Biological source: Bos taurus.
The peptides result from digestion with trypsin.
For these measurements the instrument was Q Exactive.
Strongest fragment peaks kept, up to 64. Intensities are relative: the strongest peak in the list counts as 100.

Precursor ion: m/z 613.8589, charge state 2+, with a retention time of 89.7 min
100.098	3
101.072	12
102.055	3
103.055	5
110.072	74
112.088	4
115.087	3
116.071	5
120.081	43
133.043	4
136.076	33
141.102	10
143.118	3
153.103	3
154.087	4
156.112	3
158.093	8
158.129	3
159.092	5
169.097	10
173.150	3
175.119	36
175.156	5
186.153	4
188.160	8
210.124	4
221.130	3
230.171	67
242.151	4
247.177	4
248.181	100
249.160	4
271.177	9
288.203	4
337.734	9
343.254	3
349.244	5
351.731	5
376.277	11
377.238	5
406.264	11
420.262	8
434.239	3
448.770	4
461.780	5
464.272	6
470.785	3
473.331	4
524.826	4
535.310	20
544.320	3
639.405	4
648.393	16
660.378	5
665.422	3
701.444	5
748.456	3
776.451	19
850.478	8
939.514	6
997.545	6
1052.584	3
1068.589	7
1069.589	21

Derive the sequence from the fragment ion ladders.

Precursor m/z 613.8589 at 2+ works out to 1225.703 Da neutral mass.

The y series is read from the C-terminus and starts from water plus a proton (19.018):
y1 175.119: +156.101 = R
y2 288.203: +113.084 = L/I
y ion 850.478: +562.275 = residues not identified by this step
MH+ exceeds the last y ion by 376.23, corresponding to F with the terminal +229.16

Series: b; read from: N-terminus; start: a proton (1.007):
b1 377.238: +376.231 = F with the terminal +229.16
b2 464.272: +87.034 = S
b3 535.310: +71.038 = A
b4 648.393: +113.083 = L/I
b5 776.451: +128.058 = Q
b6 939.514: +163.063 = Y
Gap from the last b ion to MH+ - H2O: 269.19 = possibly L/I + R (order not shown)

This spectrum was matched to [TMT6plex]-FSALQYLR, which has a computed mass of 1225.702 Da. Note that the steps do not separate L from I.

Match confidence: near certain, 99%
Fragment matches: 230.17 -> cleaved tag, 120.08 -> immonium F, 175.12 -> y1, 136.08 -> immonium Y, 535.31 -> b3, 776.45 -> b5, 648.39 -> b4, 101.07 -> immonium Q, 271.18 -> y2-NH3, 850.48 -> y7, 158.09 -> y1-NH3, 464.27 -> b2, 939.51 -> b6, 377.24 -> b1, 349.24 -> a1, 112.09 -> immonium R-NH3, 288.20 -> y2, 748.46 -> a5, 434.24 -> y3-NH3